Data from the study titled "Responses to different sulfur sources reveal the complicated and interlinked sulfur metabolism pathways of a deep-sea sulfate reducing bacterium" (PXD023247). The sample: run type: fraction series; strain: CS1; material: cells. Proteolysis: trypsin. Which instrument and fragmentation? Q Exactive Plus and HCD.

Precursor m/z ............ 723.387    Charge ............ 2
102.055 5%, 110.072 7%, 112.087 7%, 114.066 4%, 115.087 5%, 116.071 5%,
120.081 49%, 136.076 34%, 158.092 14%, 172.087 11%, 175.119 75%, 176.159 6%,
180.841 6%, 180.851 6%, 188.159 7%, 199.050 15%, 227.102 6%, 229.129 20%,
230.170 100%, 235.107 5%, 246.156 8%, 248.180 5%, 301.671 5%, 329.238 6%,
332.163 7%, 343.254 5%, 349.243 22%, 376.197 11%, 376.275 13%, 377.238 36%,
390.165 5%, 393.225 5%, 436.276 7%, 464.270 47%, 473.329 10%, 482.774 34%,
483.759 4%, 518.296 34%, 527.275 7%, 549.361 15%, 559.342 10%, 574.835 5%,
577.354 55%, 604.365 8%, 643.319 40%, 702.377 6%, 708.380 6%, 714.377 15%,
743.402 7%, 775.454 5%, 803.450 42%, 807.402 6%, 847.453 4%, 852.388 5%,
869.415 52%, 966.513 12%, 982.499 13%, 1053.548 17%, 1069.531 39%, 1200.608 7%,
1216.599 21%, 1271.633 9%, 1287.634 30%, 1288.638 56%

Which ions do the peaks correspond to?
102.055  imm E
112.087  imm R-NH3
120.081  imm F
136.076  imm Y
158.092  y1-NH3
175.119  y1
227.102  internal-PE
229.129  y2-NH3
230.170  intact tag
235.107  internal-SF
246.156  y2
349.243  a1
376.197  y3-NH3
377.238  b1
390.165  internal-PEY
393.225  y3
436.276  a2
464.270  b2
549.361  a3
559.342  b3-H2O
577.354  b3
643.319  y5
714.377  parent-H2O^2
775.454  a5
803.450  b5
852.388  y7-NH3
869.415  y7
966.513  b6
982.499  y8
1053.548  b7
1069.531  y9
1200.608  b8

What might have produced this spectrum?
1. (tmt)-FSLPEYSFAR [high, 99%]

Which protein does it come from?
Glycosyltransferase (E8L03_11000, A0ABX6NFN1), residues 176 to 185; number of other genes with the same peptide: 1.

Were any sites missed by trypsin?
None present.

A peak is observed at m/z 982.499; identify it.
m/z 982.499 is y8: the last 8 residues (LPEYSFAR), charge 1+.